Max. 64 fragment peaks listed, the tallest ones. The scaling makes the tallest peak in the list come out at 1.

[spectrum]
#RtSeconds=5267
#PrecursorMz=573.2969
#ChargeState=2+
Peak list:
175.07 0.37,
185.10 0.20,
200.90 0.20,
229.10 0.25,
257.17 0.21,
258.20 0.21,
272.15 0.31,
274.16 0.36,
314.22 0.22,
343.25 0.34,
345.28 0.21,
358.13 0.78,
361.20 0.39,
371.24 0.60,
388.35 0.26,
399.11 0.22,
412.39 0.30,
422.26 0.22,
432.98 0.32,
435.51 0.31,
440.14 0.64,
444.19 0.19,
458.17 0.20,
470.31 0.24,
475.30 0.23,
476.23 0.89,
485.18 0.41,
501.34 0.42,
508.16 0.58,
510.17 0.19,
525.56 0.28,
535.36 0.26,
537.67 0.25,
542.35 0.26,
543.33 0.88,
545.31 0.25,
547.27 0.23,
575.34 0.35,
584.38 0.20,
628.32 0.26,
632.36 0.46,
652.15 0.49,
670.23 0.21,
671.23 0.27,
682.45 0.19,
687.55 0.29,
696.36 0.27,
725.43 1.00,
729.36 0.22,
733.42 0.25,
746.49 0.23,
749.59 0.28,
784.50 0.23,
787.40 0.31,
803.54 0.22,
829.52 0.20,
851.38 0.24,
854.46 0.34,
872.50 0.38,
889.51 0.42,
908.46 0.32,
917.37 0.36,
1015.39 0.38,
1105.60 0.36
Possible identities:
1. EVNN[Deamidated]LVDSVR | 85%
2. EVN[Deamidated]NLVDSVR | 15%
Formula: C47H80N14O19 | Monoisotopic mass: 1144.5724 Da | Matched intensity: 24% | Backbone bonds with an ion: 8 of 9 | Neutral mass: 1144.579 Da | Order not fixed by the main ion series: E1-V2
What each peak is, taking the likeliest candidate: y1 at 175.07, b2 at 229.10, y2-NH3 at 257.17, y2 at 274.16, b3 at 343.25, y3 at 361.20, b4-H2O at 440.14, b4 at 458.17, y4 at 476.23, y5 at 575.34, b6 at 670.23, y7 at 803.54, b8 at 872.50, y8 at 917.37

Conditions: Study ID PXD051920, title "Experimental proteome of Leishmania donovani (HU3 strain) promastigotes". Source species: Leishmania donovani. Recorded for this sample: strain: HU3; material: promastigote cells; time: mid-logarithmic growth phase; medium: RPMI with 10% fetal bovine serum and hemin. The digest was prepared with trypsin. Spectra from LTQ Orbitrap Velos. Fragments were measured at unit resolution, so match them within 0.5 m/z.